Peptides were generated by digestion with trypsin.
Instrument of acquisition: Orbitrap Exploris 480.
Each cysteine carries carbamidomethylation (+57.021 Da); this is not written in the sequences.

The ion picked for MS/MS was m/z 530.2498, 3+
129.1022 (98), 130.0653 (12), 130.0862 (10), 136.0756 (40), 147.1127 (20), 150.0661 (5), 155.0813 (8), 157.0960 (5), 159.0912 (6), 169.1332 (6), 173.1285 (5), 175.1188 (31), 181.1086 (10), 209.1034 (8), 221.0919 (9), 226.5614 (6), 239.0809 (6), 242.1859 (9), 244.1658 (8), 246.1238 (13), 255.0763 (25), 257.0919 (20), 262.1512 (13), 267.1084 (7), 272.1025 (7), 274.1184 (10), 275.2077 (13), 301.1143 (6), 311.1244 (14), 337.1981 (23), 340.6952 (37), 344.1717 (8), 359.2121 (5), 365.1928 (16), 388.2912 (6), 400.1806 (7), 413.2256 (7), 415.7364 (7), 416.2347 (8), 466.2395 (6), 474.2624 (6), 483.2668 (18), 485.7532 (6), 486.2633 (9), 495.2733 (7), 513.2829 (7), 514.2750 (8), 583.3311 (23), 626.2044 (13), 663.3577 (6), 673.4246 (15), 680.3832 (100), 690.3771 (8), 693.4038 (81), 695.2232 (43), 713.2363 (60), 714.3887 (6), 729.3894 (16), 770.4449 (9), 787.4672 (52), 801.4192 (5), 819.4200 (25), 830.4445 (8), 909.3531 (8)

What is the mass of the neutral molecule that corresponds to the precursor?
Computed: 1587.728 Da. Method: (m/z − 1.00728) × 3.

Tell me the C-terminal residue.
Arginine, R.

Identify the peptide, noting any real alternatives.
HEDEDSPVPGLTHR (0.99)

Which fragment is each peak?
y1 = 175.12; y3 = 413.23; y5 = 583.33; y6 = 680.38; y6 2+ = 340.70; b2 = 267.11; b5 = 626.20; b6 = 713.24; b8 = 909.35; y6-NH3 = 663.36; b6-H2O = 695.22

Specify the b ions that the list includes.
b2, b5, b6 and b8.

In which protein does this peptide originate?
L-lysine 2,3-aminomutase (Ferpe_0541, H9UAY6), residues 101 to 114.

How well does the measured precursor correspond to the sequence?
The m/z calculates to 530.2499, so the error is -0.1 ppm.